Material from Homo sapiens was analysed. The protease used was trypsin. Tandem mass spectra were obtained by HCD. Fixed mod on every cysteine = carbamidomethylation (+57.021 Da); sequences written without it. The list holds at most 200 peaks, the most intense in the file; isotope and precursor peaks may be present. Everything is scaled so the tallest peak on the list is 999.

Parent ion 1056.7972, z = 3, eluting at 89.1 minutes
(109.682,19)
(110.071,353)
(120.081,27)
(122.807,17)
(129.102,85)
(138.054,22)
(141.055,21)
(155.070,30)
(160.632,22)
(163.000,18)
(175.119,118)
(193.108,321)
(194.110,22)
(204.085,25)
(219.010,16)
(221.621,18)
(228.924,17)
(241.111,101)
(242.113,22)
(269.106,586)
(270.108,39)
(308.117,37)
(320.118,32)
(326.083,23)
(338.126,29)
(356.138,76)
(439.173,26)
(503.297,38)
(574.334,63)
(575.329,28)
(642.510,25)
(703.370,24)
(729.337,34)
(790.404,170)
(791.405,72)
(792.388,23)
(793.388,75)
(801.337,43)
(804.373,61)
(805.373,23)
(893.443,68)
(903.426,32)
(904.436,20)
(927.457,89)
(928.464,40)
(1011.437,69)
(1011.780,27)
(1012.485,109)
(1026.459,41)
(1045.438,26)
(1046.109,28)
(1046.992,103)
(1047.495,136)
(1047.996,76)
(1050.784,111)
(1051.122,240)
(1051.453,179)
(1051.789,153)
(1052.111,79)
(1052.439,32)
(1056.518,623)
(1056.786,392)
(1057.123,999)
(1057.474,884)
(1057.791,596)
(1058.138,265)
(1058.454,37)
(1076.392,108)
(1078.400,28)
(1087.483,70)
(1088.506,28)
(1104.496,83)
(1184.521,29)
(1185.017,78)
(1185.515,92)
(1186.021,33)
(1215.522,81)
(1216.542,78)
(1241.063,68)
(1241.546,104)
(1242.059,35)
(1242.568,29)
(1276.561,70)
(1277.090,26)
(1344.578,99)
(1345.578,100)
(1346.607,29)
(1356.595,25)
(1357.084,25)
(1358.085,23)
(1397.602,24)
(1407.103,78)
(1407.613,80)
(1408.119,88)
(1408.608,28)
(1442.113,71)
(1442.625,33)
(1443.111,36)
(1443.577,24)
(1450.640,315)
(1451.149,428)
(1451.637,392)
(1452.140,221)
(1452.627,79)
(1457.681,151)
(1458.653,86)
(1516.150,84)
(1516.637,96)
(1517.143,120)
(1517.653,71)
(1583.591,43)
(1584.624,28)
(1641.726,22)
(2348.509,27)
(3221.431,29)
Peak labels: y1 +R (175.119); y4 +SLQ (503.297); y5 +A (574.334); y6 +E (703.370); y7 +S (790.404); y8 +H (927.457); y9 +C (1087.483); y11 +EQ (1344.578); y12 +L (1457.681); y12(2+) (729.337); y13(2+) +K (793.388); y15(2+) +SL (893.443); y17(2+) +FC (1046.992); y18(2+) +D (1104.496); y19(2+) +C (1184.521); y20(2+) +L (1241.063); y21(2+) +A (1276.561); y22(2+) +C (1356.595); y23(2+) +T (1407.103); y24(2+) +S (1450.640); y25(2+) +M (1516.150); b2 +HM (269.106); b3 +S (356.138); b7 (801.337); b9 +CD (1076.392); b13 (1583.591); y24-NH3(2+) (1442.113); b3-H2O (338.126); b4-H2O (439.173); a2 (241.111); precursor-H2O(3+) (1050.784); precursor-NH3(3+) (1051.122); precursor(3+) (1056.786); Imm-H (110.071); Imm-F (120.081); a2+i (242.113); b2+i (270.108); y7+i (791.405); y8+i (928.464); y17(2+)+i (1047.495); y17(2+)+2i (1047.996); precursor-NH3(3+)+i (1051.453); precursor-NH3(3+)+2i (1051.789); precursor(3+)+i (1057.123); y19(2+)+i (1185.017); y19(2+)+2i (1185.515); y19(2+)+3i (1186.021); y11+i (1345.578); y23(2+)+i (1407.613); y23(2+)+2i (1408.119); y23(2+)+3i (1408.608); y24-NH3(2+)+i (1442.625); y24(2+)+i (1451.149)
Plausible peptides:
1) HMSTCALCDFCSLKLEQCHSEASLQR, high
Molecular formula: C128H206N40O44S5 | Intensity explained: 55% | Cleavages seen: 20 of 25 | Organism: Homo sapiens | Observed mass: 3167.370 Da | Residues the ladder does not order: F10-C11, S12-L13, E16-Q17, S23-Q25